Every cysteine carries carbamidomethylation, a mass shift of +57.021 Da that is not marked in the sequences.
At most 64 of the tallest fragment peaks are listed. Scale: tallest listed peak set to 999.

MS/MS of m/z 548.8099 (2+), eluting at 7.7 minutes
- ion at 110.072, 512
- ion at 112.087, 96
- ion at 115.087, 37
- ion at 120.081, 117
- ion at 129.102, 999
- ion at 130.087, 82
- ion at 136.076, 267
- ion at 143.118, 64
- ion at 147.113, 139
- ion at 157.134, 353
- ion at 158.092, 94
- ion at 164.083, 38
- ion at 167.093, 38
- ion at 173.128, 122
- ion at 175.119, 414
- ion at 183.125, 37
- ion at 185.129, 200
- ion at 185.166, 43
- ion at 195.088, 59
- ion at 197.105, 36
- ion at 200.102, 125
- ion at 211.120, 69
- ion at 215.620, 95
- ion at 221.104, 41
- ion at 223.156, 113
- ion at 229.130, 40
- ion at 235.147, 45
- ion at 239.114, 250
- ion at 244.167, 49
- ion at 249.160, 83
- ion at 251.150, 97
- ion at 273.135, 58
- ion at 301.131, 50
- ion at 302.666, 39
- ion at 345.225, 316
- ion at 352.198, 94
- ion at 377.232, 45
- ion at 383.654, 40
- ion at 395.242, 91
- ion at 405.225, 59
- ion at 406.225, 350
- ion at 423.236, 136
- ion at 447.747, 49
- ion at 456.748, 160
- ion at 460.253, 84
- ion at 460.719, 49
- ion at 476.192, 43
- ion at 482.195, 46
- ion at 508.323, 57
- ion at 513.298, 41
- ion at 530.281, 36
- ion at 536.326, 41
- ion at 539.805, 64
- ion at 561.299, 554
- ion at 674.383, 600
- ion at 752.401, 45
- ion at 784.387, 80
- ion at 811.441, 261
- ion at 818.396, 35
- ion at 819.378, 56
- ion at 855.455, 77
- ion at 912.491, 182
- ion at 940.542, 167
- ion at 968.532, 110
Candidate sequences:
- ALTHITDVAR - 99%
Formula: C47H81N15O15 | Calculated monoisotopic mass: 1095.6037 Da | Bonds covered: 7 of 9 | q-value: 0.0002 | Source protein: Sucrose-phosphate synthase (LOC100828234, I1IMD8) | Protein positions: 318-327 | Organism: Brachypodium distachyon | Observed mass: 1095.605 Da
Fragment annotation: [(175.119, "y1+"), (345.225, "y3+"), (460.253, "y4+"), (561.299, "y5+"), (674.383, "y6+"), (811.441, "y7+"), (406.225, "y7++"), (912.491, "y8+"), (456.748, "y8++"), (185.129, "b2+"), (423.236, "b4+"), (752.401, "b7+"), (158.092, "y1-NH3+"), (229.130, "y2-NH3+"), (447.747, "y8-H2O++"), (405.225, "b4-H2O+"), (157.134, "a2+"), (395.242, "a4+"), (539.805, "precursor-H2O++"), (211.120, "int. TH-CO"), (221.104, "int. TH-H2O"), (223.156, "int. HI-CO"), (239.114, "int. TH"), (251.150, "int. HI"), (352.198, "int. LTH"), (110.072, "imm(H)"), (112.087, "imm(R-NH3)")]

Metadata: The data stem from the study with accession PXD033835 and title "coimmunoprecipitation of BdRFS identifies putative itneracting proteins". The sample analysed here came from Brachypodium distachyon. The sample: material: leaf; health: healthy; extract: co-immunoprecipitation eluate, in-gel trypsin digest. The proteins were cleaved with trypsin. Setup: Q Exactive HF, HCD.